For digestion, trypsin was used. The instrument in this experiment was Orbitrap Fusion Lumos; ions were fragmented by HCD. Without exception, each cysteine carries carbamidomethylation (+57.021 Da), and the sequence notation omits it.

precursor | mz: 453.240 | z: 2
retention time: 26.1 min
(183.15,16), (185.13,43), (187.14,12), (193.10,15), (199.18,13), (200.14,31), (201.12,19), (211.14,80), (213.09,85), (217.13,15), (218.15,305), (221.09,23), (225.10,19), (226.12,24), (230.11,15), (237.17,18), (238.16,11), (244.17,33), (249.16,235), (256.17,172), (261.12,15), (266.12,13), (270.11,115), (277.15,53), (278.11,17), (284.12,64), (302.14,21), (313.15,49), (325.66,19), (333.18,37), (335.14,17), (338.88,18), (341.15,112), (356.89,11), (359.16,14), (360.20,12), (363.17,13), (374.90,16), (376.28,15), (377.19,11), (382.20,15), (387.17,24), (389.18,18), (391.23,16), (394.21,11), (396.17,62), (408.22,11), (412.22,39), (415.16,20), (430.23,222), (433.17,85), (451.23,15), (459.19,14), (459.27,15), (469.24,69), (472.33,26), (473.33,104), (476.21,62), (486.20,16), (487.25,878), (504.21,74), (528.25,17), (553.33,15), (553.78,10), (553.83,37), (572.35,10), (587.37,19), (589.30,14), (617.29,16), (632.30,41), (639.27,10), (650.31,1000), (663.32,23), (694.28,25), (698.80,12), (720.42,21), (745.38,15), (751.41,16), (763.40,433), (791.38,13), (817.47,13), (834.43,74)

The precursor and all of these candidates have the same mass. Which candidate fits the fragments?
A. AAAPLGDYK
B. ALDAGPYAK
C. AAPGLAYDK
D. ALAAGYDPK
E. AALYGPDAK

Candidate E: AALYGPDAK.

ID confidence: 99%
Interpreted peaks:
| m/z | ion |
|---|---|
| 185.13 | internal AL |
| 193.10 | internal YG-28 |
| 200.14 | y2-18 |
| 201.12 | y2-17 |
| 213.09 | internal PD |
| 218.15 | y2 |
| 221.09 | internal YG |
| 238.16 | b3-18 |
| 249.16 | internal LY-28 |
| 256.17 | b3 |
| 270.11 | internal GPD |
| 277.15 | internal LY |
| 284.12 | internal PDA |
| 325.66 | y6(2+) |
| 333.18 | y3 |
| 341.15 | internal GPDA |
| 382.20 | y7(2+) |
| 412.22 | y4-18 |
| 430.23 | y4 |
| 433.17 | internal YGPD |
| 469.24 | y5-18 |
| 487.25 | y5 |
| 632.30 | y6-18 |
| 650.31 | y6 |
| 745.38 | y7-18 |
| 763.40 | y7 |
| 834.43 | y8 |